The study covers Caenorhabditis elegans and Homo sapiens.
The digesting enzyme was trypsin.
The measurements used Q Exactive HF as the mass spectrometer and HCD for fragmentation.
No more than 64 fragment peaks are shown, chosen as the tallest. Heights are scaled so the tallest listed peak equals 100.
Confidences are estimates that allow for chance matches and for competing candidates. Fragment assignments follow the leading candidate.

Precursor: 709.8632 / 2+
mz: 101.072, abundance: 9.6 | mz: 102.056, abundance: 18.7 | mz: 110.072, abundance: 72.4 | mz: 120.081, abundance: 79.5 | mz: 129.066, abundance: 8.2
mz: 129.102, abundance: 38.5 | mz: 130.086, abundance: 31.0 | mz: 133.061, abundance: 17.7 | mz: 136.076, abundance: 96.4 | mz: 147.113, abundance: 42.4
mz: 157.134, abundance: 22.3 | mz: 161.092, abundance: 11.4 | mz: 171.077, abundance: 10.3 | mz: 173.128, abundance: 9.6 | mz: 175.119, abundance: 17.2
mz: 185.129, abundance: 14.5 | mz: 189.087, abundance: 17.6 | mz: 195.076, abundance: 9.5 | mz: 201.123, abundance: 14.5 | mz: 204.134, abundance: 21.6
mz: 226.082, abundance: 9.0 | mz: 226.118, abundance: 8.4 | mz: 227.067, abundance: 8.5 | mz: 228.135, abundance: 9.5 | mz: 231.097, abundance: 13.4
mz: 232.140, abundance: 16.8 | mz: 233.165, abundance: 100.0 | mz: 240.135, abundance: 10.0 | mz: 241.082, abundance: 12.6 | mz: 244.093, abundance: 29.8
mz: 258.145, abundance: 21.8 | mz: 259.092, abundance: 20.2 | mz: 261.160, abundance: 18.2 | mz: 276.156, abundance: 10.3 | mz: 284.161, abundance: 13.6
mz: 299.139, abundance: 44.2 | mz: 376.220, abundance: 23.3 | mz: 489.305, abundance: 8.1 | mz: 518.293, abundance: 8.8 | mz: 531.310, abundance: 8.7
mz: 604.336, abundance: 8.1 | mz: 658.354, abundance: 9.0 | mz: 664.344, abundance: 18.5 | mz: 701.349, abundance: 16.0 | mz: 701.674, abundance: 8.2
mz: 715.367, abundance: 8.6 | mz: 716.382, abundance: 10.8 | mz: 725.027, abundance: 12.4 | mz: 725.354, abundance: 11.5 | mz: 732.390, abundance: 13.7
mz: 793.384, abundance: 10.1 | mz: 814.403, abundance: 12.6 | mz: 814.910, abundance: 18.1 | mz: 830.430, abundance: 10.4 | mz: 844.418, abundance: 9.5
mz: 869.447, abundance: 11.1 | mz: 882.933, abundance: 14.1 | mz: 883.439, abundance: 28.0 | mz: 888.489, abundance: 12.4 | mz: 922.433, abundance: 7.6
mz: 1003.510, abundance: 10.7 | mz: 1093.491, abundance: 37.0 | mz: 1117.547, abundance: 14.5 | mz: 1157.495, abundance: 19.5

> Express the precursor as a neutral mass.
1417.712 Da, found by subtracting 1.00728 from the m/z and multiplying the difference by 2.

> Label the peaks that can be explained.
101.072 → Imm-Q
129.102 → y(1)-H2O
130.086 → y(1)-NH3
147.113 → y(1)
161.092 → a(2)
171.077 → b(2)-H2O
189.087 → b(2)
258.145 → y(2)-NH3
284.161 → b(3)-H2O
376.220 → y(3)
489.305 → y(4)
604.336 → y(5)
701.349 → parent-NH3++
715.367 → y(6)-NH3
732.390 → y(6)
888.489 → y(8)
1003.510 → y(9)
1117.547 → y(10)

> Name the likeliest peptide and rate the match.
TSLNDGVQDITQK
Conf.: 99%
Apparently also in the isolation window: YYGNEEFEVNR [z=2] - y(1) 175.119, y(5) 664.344, y(6) 793.384, y(7) 922.433, y(9) 1093.491